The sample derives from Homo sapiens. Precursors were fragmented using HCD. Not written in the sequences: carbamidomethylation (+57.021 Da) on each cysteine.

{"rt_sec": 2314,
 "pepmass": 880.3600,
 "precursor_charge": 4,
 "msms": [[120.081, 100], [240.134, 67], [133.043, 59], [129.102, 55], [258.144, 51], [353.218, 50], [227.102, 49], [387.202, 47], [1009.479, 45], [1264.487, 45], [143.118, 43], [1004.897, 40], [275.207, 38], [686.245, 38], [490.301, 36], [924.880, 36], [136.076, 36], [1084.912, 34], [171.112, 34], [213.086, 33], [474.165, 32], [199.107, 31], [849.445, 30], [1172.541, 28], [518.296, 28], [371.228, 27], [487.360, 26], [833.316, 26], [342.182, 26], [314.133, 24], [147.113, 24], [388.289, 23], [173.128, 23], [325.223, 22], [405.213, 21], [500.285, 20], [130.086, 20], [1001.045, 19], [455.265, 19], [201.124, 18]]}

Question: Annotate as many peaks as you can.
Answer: 147.113 = y1; 275.207 = y2; 388.289 = y3; 487.360 = y4; 849.445 = y7; 1009.479 = y8; 1172.541 = y9; 924.880 = y15^2; 1004.897 = y16^2; 1084.912 = y17^2; 1264.487 = y20^2; 1001.045 = y24^3; 171.112 = b2; 258.144 = b3; 371.228 = b4; 518.296 = b5; 129.102 = y1-18; 130.086 = y1-17; 240.134 = b3-18; 353.218 = b4-18; 500.285 = b5-18; 143.118 = a2; 490.301 = a5; 173.128 = internal LS-28; 199.107 = internal PE-28; 201.124 = internal LS; 213.086 = internal PD; 227.102 = internal PE; 314.133 = internal PES; 474.165 = internal PESC; 686.245 = internal PESCPD; 120.081 = immonium F; 133.043 = immonium C(cam); 136.076 = immonium Y

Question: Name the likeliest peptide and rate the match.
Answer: GLSLFPESCPDFCCGTCDDQYCCSDVLKK (prob. 99%)

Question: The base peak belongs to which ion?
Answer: The peak at m/z 120.081 is the ion immonium F, which here means the immonium ion of phenylalanine.

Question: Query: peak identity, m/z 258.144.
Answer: At m/z 258.144 the ion is b3, which denotes the first 3 residues (GLS), charge 1+.

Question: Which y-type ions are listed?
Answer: y1, y2, y3, y4, y7, y8, y9, y15, y16, y17, y20 and y24.

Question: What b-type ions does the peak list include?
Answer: b2, b3, b4 and b5.